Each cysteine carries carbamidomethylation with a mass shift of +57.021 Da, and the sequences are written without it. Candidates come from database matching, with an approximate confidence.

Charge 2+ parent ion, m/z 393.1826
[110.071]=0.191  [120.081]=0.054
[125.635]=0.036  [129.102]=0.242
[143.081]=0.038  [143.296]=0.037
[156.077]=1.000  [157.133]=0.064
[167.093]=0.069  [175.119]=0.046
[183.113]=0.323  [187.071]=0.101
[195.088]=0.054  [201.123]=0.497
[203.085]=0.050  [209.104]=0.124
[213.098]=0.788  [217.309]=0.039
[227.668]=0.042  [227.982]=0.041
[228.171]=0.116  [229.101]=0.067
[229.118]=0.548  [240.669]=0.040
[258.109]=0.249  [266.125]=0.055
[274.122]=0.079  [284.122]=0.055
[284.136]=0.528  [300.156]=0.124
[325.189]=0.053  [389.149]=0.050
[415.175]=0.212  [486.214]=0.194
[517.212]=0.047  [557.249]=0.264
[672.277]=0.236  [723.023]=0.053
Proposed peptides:
1) LDAAMAGH, probability 0.99
Calculated monoisotopic mass: 784.3538 Da
Matched intensity: 77%
Bond coverage: 7 of 7
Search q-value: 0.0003
Observed mass: 784.351 Da
Cleavage: one end was not made by the enzyme
Peaks accounted for: 110.071 (imm(H)), 143.081 (AA internal), 156.077 (y1+), 187.071 (DA internal), 195.088 (y2-H2O+), 201.123 (a2+), 203.085 (AM internal), 213.098 (y2+), 229.118 (b2+), 258.109 (DAA internal), 266.125 (y3-H2O+), 274.122 (AAM internal), 284.136 (y3+), 300.156 (b3+), 389.149 (DAAM internal), 415.175 (y4+), 486.214 (y5+), 557.249 (y6+), 672.277 (y7+)

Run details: The proteins had been digested by trypsin. Instrument: Q Exactive.